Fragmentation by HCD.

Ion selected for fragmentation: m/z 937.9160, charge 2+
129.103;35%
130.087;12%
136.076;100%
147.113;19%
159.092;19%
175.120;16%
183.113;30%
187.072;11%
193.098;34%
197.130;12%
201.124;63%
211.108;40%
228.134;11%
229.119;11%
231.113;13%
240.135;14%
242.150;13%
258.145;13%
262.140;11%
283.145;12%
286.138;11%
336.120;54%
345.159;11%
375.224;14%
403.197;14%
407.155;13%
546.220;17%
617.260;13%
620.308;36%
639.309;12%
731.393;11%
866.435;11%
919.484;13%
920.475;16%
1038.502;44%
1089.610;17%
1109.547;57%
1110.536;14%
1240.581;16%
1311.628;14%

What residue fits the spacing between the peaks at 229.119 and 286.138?
The step is 57.019; glycine (G) has residue mass 57.021 and matches it.

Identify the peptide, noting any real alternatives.
EVGYDAMAGDFVNMVEK - 90%

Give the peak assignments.
129.103 -> y1-H2O, 130.087 -> y1-NH3, 136.076 -> Y immonium, 147.113 -> y1, 187.072 -> int. DA, 201.124 -> a2, 211.108 -> b2-H2O, 229.119 -> b2, 258.145 -> a3, 286.138 -> b3, 336.120 -> int. GYD, 345.159 -> int. VNM, 375.224 -> y3, 407.155 -> int. GYDA, 546.220 -> b5-H2O, 617.260 -> b6-H2O, 620.308 -> y5, 866.435 -> y7, 1038.502 -> y9, 1109.547 -> y10, 1240.581 -> y11, 1311.628 -> y12

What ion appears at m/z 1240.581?
The identity of the m/z 1240.581 peak is y11: the last 11 residues (MAGDFVNMVEK), charge 1+.

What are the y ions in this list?
y1, y3, y5, y7, y9, y10, y11 and y12.